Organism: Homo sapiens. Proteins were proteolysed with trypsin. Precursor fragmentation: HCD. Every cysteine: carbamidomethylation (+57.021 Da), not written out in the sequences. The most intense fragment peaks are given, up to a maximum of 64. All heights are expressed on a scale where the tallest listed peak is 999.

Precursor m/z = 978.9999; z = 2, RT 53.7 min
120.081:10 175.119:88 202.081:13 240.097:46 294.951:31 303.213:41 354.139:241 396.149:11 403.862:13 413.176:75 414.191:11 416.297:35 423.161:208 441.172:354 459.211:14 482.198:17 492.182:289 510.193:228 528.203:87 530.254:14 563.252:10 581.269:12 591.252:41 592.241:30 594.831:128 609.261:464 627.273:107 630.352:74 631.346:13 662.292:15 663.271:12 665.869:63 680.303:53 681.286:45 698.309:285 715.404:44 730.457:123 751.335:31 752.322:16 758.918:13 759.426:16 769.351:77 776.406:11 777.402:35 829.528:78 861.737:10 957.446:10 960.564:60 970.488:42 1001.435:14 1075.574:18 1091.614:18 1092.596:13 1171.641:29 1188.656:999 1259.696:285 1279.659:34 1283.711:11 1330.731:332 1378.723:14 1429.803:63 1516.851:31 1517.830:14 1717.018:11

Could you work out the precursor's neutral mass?
1955.985 Da [(m/z − 1.00728) × 2].

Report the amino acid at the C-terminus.
Arginine, written R.

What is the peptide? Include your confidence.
{"[Gln->pyro-Glu]-QQNSSVAAPMMVSNILKR": 0.99}

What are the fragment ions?
175.119 -> y1 | 202.081 -> internal-NS | 240.097 -> b2 | 303.213 -> y2 | 354.139 -> b3 | 413.176 -> a4 | 416.297 -> y3 | 423.161 -> b4-H2O | 441.172 -> b4 | 459.211 -> internal-PMMV | 510.193 -> b5-H2O | 528.203 -> b5 | 594.831 -> y10++ | 609.261 -> b6-H2O | 627.273 -> b6 | 630.352 -> y11++ | 665.869 -> y12++ | 680.303 -> b7-H2O | 681.286 -> b7-NH3 | 698.309 -> b7 | 715.404 -> y13++ | 730.457 -> y6 | 751.335 -> b8-H2O | 752.322 -> b8-NH3 | 758.918 -> y14++ | 759.426 -> y14++ isotope | 769.351 -> b8 | 829.528 -> y7 | 960.564 -> y8 | 970.488 -> precursor-NH3++ | 1091.614 -> y9 | 1171.641 -> y10-NH3 | 1188.656 -> y10 | 1259.696 -> y11 | 1330.731 -> y12 | 1429.803 -> y13

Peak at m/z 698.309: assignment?
Assignment for m/z 698.309: b7, i.e. the first 7 residues (QQNSSVA), charge 1+.

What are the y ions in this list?
y1, y2, y3, y6, y7, y8, y9, y10, y11, y12, y13 and y14.

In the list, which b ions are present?
b2, b3, b4, b5, b6, b7 and b8.